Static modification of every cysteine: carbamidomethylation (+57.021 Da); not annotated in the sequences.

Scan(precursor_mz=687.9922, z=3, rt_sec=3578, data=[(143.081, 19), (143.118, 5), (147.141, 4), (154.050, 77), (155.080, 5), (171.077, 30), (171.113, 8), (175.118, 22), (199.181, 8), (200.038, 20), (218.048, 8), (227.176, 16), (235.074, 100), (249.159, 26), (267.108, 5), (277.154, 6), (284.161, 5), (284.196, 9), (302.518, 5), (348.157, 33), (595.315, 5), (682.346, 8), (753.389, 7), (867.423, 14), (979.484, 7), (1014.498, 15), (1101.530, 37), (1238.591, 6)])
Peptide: SM(ox)ILYAEHSFNASTFTAR (99%)
Modified residues: oxidation on M2
Formula: C91H136N24O29S
Theoretical neutral mass: 2060.9626 Da
Cleavages seen: 10 of 17
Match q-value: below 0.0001
Observed mass: 2060.955 Da
Order not fixed by the main ion series: S1-M2, L4-E7, T14-A17
Labelled peaks: 171.077 = b2-64, 175.118 = y1, 199.181 = int. IL-28, 227.176 = int. IL, 235.074 = b2, 249.159 = int. LY-28, 267.108 = int. EH, 277.154 = int. LY, 284.161 = b3-64, 348.157 = b3, 595.315 = y5, 682.346 = y6, 753.389 = y7, 867.423 = y8, 1014.498 = y9, 1101.530 = y10, 1238.591 = y11

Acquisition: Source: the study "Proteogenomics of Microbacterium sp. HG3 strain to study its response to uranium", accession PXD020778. The sample comes from Microbacterium sp. Recorded for this sample: strain: HG3. enzyme=trypsin. MS instrument: Q Exactive HF.